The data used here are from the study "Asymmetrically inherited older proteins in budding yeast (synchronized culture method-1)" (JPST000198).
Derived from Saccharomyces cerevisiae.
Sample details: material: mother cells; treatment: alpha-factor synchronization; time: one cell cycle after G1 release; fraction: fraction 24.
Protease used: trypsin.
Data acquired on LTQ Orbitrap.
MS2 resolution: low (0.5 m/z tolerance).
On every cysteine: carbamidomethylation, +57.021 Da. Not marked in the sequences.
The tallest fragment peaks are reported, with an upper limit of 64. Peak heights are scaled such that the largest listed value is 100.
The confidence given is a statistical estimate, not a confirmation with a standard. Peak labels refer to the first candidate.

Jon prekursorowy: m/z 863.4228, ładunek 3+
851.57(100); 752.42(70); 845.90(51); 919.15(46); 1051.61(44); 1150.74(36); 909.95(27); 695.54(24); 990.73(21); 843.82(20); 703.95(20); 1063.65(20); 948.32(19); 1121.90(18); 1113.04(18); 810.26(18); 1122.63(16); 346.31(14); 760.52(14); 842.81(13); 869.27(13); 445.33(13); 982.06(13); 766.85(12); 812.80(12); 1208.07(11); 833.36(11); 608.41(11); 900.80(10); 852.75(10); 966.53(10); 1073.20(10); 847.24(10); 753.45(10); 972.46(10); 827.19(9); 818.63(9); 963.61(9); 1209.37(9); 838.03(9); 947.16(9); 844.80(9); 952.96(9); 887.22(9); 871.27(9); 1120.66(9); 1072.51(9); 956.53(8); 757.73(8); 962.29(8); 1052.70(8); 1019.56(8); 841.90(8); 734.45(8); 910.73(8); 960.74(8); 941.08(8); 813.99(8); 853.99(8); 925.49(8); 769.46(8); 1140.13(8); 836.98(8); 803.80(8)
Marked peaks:
346.31 → y3
445.33 → y4
608.41 → y5
695.54 → y6
752.42 → y7
851.57 → y8
1051.61 → y10
919.15 → b16++
1072.51 → b19++
1150.74 → b21++
734.45 → y7-H2O
703.95 → b12-H2O++
760.52 → b13-H2O++
982.06 → b18-H2O++
1063.65 → b19-H2O++
753.45 → y7 M+1
852.75 → y8 M+1
1052.70 → y10 M+1
Suggested sequence: CCSDVFNQVVKSISIVGSYVGNR (99%)
PTMs: only the fixed ones
Monoisotopic mass: 2587.2523 Da
Matched intensity: 46%
Bonds covered: 8 of 22
Source protein: Alcohol dehydrogenase 1 (ADH1, P00330)
Location: 277-299
Protein's organism: Saccharomyces cerevisiae
Precursor neutral mass: 2587.247 Da
Stretches of unproven order: C1-I13, S14-I15, N22-R23